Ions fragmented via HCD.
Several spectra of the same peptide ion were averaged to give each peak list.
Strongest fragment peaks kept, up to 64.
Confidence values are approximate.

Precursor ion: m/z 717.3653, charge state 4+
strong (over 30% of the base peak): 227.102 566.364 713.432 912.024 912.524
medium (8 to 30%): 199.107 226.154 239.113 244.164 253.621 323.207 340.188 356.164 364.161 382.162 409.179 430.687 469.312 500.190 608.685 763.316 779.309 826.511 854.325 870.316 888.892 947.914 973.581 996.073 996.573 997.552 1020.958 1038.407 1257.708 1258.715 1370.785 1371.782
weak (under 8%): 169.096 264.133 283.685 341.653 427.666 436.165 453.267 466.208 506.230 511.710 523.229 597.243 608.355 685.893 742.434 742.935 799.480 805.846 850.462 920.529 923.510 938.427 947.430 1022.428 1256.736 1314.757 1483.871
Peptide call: THTC[Carbamidomethyl]PPC[Carbamidomethyl]PAPELLGGPSVFLFPPKPK and a sodium ion in place of a proton (+21.982 Da), position not fixed by the fragments
Conf.: high, 90%
Assignments:
ion	m/z
y5	566.36
y17^2 13C	912.52
y17^2	912.02
y6	713.43
int. PPK	323.21
int. PEL	340.19
y13 13C	1371.78
y2	244.16
y7	826.51
y8	973.58
y13	1370.79
y2-H2O	226.15
y19^2 13C	996.57
b19^2	1020.96
y4	469.31
y19^2	996.07
b17-H2O^2	888.89
y13^2	685.89
int. PELL	453.27
y14^2 13C	742.94
y5^2	283.69
b18^2	947.43
y14	1483.87
b18-H2O^2	938.43
y14^2	742.43
y17^3	608.36
y11	1256.74
b15^2	805.85
int. PPC[Carbamidomethyl]PA	523.23